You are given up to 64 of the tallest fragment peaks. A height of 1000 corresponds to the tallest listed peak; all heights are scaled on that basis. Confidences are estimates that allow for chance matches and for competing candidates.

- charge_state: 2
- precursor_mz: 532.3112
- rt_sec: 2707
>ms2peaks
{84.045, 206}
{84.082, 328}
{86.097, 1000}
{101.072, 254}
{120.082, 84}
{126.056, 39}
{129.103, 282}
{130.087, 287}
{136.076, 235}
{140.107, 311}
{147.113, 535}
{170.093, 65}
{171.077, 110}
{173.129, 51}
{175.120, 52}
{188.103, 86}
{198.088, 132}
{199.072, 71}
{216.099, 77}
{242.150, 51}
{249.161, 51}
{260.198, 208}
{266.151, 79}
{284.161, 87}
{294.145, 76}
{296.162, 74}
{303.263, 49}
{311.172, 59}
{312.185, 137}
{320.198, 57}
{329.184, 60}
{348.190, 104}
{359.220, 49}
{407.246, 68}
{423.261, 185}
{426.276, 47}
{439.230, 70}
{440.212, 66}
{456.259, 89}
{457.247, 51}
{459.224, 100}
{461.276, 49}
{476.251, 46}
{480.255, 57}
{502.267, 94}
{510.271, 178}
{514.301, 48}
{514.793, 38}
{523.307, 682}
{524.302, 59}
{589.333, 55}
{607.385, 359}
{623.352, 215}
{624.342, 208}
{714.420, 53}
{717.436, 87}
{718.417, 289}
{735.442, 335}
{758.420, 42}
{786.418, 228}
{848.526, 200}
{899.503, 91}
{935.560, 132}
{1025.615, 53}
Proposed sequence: QSIQK(+56.03)YIK
Certainty: 0.90
Share of listed intensity explained: 76%; Bonds covered: 7 of 7; Source protein: Histone H1.0 (H1-0, P07305); Protein positions: 48-55; Neutral mass: 1062.608 Da; Order not fixed by the main ion series: none
Interpreted peaks:
| m/z | ion |
|---|---|
| 147.113 | y(1) |
| 260.198 | y(2) |
| 423.261 | y(3) |
| 607.385 | y(4) |
| 735.442 | y(5) |
| 848.526 | y(6) |
| 935.560 | y(7) |
| 216.099 | b(2) |
| 329.184 | b(3) |
| 457.247 | b(4) |
| 129.103 | y(1)-H2O |
| 130.087 | y(1)-NH3 |
| 718.417 | y(5)-NH3 |
| 198.088 | b(2)-H2O |
| 199.072 | b(2)-NH3 |
| 311.172 | b(3)-H2O |
| 439.230 | b(4)-H2O |
| 440.212 | b(4)-NH3 |
| 623.352 | b(5)-H2O |
| 624.342 | b(5)-NH3 |
| 786.418 | b(6)-H2O |
| 899.503 | b(7)-H2O |
| 101.072 | a(1) |
| 188.103 | a(2) |
| 523.307 | parent-H2O++ |
| 242.150 | int(IQ) |
| 320.198 | int(K(+56.03)Y-CO) |
| 348.190 | int(K(+56.03)Y) |
| 426.276 | int(IQK(+56.03)) |
| 461.276 | int(K(+56.03)YI) |
| 476.251 | int(QK(+56.03)Y) |
| 589.333 | int(IQK(+56.03)Y) |
| 84.045 | imm. Q-NH3 |
| 84.082 | imm. K-NH3 |
| 86.097 | imm. L/I |
| 136.076 | imm. Y |

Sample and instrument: The material is from Homo sapiens. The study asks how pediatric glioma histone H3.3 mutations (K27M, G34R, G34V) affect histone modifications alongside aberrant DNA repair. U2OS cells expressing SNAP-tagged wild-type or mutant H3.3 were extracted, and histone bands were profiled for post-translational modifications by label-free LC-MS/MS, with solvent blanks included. Sample conditions: strain: U2OS; material: cells (histone gel bands from total extract). Digested with trypsin. Fragmentation by HCD; spectra measured on Q Exactive HF.